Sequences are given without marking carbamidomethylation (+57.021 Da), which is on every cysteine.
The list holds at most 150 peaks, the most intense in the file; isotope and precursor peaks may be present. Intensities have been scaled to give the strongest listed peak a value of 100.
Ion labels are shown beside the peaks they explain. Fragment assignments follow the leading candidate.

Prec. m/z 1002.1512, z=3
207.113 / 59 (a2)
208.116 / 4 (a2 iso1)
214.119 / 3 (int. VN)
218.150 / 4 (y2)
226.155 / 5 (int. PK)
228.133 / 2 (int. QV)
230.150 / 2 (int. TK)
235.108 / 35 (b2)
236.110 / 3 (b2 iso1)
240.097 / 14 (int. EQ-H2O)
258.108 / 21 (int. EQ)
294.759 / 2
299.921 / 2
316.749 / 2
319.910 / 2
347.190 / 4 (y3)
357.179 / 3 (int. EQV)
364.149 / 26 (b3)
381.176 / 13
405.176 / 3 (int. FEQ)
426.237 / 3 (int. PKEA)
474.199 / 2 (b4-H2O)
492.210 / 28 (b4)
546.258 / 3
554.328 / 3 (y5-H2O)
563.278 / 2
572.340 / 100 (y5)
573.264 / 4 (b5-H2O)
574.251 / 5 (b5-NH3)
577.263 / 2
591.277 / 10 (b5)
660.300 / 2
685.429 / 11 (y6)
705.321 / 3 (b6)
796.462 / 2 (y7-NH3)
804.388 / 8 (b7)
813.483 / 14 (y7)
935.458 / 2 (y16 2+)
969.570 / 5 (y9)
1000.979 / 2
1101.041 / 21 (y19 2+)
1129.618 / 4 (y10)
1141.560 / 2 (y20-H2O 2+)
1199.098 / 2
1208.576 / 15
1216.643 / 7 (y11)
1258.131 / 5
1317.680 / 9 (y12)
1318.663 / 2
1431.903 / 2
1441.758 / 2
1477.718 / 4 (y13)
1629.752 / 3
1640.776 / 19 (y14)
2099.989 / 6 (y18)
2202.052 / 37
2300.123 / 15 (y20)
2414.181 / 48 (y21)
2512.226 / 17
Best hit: SFEQVNVTTETKYCTSCGVQIPKEAK
Conf.: 99%
Next best: n/a
PTMs: only the fixed ones
Precursor mass error: -0.0 ppm
Bond coverage: 19 of 25
Source protein: Zinc-ribbon domain-containing protein (NVIE_018880, A0A060HRI8)
Organism: Nitrososphaera viennensis
Observed mass: 3003.432 Da
Order not fixed by the main ion series: S1-F2, T9-E10, T11-K12, G18-V19, P22-K23, A25-K26

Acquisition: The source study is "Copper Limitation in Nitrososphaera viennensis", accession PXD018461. Taxonomy: Nitrososphaera viennensis EN76. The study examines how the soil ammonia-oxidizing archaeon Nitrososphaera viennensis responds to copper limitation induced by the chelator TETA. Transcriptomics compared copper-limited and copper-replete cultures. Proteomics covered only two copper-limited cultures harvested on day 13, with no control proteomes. Experimental condition: strain: EN76; material: cells; treatment: copper limitation (TETA chelator); time: 13 days; extract: TRIzol protein extract. The enzyme used for digestion was trypsin. The experiment used Q Exactive Plus as its mass spectrometer. Charge deconvolution was applied to those fragments whose charge was readable.